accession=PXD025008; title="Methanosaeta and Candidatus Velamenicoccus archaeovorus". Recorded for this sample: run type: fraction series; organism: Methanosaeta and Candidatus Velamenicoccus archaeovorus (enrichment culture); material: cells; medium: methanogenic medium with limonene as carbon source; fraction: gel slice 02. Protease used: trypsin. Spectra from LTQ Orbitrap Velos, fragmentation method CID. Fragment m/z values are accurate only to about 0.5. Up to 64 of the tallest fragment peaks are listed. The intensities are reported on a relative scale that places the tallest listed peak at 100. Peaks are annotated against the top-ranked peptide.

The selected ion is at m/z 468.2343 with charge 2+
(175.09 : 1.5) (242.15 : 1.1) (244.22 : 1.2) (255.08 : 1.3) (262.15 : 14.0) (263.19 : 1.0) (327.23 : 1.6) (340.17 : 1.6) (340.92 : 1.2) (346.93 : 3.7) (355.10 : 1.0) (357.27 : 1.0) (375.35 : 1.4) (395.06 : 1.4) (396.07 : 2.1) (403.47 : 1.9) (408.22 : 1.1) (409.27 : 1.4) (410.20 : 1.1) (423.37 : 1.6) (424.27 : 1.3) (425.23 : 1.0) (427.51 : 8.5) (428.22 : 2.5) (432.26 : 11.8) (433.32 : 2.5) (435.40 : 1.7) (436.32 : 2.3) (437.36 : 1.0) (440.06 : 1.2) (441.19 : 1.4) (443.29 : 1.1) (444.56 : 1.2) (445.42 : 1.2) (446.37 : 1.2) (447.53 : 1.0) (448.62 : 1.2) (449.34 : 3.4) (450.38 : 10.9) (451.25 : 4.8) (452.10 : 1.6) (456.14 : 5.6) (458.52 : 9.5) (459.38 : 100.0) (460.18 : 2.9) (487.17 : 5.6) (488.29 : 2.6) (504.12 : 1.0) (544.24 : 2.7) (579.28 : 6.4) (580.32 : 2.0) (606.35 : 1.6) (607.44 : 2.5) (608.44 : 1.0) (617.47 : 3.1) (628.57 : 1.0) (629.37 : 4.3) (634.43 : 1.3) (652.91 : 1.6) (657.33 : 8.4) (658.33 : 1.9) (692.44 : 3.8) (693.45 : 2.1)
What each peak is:
| m/z | ion |
|---|---|
| 262.15 | y2 |
| 346.93 | y6^2+ |
| 432.26 | y4 |
| 433.32 | y4 isotope |
| 459.38 | precursor-H2O^2+ |
| 487.17 | b4-NH3 |
| 544.24 | b5-NH3 |
| 579.28 | y5 |
| 580.32 | y5 isotope |
| 657.33 | b6-NH3 |
| 658.33 | b6-NH3 isotope |
| 692.44 | y6 |
| 693.45 | y6 isotope |
Likeliest peptide: QDLM(+15.99)GISR
Probability: 0.99
Elemental formula: C37H66N12O14S
Calculated monoisotopic mass: 934.4542 Da
Backbone bonds with an ion: 4 of 7
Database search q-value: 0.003
Order not fixed by the main ion series: Q1-D2, G5-I6, S7-R8